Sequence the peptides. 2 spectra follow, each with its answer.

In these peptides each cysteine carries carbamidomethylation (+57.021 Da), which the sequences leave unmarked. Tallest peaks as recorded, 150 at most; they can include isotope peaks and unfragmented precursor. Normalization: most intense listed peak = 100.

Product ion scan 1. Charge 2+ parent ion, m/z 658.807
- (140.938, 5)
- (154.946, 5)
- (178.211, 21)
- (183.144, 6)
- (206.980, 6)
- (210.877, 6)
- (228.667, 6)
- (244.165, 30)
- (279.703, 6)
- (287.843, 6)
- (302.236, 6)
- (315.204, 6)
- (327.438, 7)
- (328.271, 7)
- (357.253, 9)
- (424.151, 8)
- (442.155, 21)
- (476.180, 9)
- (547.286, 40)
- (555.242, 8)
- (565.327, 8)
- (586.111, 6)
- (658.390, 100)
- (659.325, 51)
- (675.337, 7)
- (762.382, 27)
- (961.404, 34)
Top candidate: [-17.0265]-QDTNLSQPSTSR
Conf.: 90%
Next best: none found
Monoisotopic mass: 1315.6004 Da; Intensity explained: 25%
Peak identities: 424.151 is b4-H2O, 442.155 is b4, 547.286 is y5, 555.242 is b5, 675.337 is y6, 762.382 is y7

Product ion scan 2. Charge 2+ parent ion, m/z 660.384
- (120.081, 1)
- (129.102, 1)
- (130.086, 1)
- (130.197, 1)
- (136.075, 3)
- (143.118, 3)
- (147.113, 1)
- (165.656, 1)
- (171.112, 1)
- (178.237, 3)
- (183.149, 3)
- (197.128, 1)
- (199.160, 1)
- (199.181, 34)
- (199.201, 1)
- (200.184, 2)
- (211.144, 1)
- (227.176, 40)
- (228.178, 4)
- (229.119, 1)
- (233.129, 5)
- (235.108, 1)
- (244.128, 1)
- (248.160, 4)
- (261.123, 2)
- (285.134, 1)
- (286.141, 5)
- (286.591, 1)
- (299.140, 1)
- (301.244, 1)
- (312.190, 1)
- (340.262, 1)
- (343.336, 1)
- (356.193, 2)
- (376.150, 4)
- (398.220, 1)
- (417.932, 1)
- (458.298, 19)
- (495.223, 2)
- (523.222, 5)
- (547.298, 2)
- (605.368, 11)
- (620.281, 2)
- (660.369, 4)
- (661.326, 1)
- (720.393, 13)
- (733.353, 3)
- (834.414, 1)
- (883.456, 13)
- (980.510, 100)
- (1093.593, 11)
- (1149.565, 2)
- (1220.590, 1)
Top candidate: LIIPYDFPLTK
Conf.: 99%
Next best: none found
Monoisotopic mass: 1318.7537 Da; Intensity explained: 88%; Protein match: Probable tyrosyl-DNA phosphodiesterase (LOC113492318, A0A7E5VBB3)
Peak identities: 120.081 is imm(F), 129.102 is y1-H2O, 130.086 is y1-NH3, 136.075 is imm(Y), 147.113 is y1, 183.149 is internal-IP-CO, 199.181 is a2, 200.184 is a2+i, 211.144 is internal-IP, 227.176 is b2, 228.178 is b2+i, 233.129 is internal-PY-CO, 248.160 is y2, 261.123 is internal-PY, 312.190 is internal-PLT, 340.262 is b3, 376.150 is internal-PYD, 458.298 is y4, 523.222 is internal-PYDF, 547.298 is y9^2, 605.368 is y5, 720.393 is y6, 733.353 is internal-PYDFPL, 883.456 is y7, 980.510 is y8, 1093.593 is y9

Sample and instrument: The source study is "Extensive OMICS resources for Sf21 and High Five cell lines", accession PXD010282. Organisms in this study: Spodoptera frugiperda and Trichoplusia ni. Sample details: strain: High Five; material: cells; extract: tryptic peptides, high pH reversed-phase prefractionated; method: MaxQuant Andromeda peak list, HCD FTMS. Digestion: trypsin. The peak lists were processed by MaxQuant, which moves fragments of known charge to their 1+ m/z.